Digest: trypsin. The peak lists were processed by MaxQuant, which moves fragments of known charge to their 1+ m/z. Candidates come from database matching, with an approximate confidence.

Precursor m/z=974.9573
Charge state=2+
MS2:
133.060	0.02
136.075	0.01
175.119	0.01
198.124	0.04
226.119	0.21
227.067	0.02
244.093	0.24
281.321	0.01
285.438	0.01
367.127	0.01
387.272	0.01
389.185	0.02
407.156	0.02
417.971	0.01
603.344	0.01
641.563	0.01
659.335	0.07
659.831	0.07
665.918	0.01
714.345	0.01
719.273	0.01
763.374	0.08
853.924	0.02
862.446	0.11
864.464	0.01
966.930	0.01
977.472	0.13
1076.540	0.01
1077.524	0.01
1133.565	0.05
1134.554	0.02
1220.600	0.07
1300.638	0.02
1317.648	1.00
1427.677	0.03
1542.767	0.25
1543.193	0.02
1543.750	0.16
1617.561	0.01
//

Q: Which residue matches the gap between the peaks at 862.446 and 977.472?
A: That is a gap of 115.026, so it matches aspartate (D) (residue mass 115.027).

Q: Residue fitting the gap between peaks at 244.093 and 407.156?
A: The gap is 163.063, which matches tyrosine (Y), residue mass 163.063.

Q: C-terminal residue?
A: R = arginine.

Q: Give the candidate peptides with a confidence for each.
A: DQYPQPSGVDVC[Carbamidomethyl]SEIVR (confident, 99%)

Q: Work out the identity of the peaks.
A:
175.119 → y1
387.272 → y3
603.344 → y5
763.374 → y6
862.446 → y7
977.472 → y8
1076.540 → y9
1133.565 → y10
1220.600 → y11
1317.648 → y12
1542.767 → y14
244.093 → b2
407.156 → b3
714.345 → y13-H2O(2+)
227.067 → b2-NH3
198.124 → internal-PQ-CO
226.119 → internal-PQ
389.185 → internal-QYP
136.075 → Imm-Y

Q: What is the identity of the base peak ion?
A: m/z 1317.648 represents y12, namely the last 12 residues (PSGVDVCSEIVR), charge 1+.

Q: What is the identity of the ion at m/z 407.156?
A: Assignment for m/z 407.156: b3, i.e. the first 3 residues (DQY), charge 1+.

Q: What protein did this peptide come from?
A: Tyrosine-protein phosphatase non-receptor type 23-like (LOC113493135, A0A7E5VEN6, Trichoplusia ni), residues 160 to 176 (other genes whose proteins hold it: 1).